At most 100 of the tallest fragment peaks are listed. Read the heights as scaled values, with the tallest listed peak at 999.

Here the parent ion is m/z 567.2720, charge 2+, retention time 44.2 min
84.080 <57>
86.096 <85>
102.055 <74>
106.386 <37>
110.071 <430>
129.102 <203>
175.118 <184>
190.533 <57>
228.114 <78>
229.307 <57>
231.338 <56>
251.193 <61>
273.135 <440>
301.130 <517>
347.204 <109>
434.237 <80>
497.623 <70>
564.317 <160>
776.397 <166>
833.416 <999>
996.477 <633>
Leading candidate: HYGPDFLER - high
Mods: none | Elemental formula: C52H72N14O15 | Precursor error: -0.6 ppm | Bonds covered: 5 of 8 | Species: Toxoplasma gondii
Ions assigned: 86.096: imm L/I, 102.055: imm E, 110.071: imm H, 175.118: y_1, 273.135: a_2, 301.130: b_2, 564.317: y_4, 776.397: y_6, 833.416: y_7, 996.477: y_8

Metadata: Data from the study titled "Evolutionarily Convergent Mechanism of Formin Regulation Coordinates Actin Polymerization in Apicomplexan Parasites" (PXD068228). Sampled organism(s): Toxoplasma gondii ME49. Sample details: strain: ME49; extract: in-gel tryptic digest. The digesting enzyme was trypsin. Instrument of acquisition: Orbitrap Eclipse.